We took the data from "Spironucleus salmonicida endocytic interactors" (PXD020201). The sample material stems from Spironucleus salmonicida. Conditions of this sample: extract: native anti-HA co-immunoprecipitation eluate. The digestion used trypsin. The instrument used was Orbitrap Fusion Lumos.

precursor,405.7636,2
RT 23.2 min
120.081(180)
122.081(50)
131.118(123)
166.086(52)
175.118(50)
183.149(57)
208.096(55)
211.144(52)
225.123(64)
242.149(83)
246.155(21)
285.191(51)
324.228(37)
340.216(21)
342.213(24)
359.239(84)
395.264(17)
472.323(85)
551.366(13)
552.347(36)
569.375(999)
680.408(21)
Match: LQPLLAR (60%); or IQPIIAR (40%)
Leucine and isoleucine cannot be told apart here.
Observed mass: 809.513 Da
Fragment matches, assuming the first:
ion	m/z
y_1	175.118
internal-PL-CO	183.149
internal-PL	211.144
b_2-NH3	225.123
b_2	242.149
y_2	246.155
y_5(2+)	285.191
internal-PLL	324.228
y_3-NH3	342.213
y_3	359.239
internal-PLLA	395.264
y_4	472.323
y_5-NH3	552.347
y_5	569.375
y_6-NH3	680.408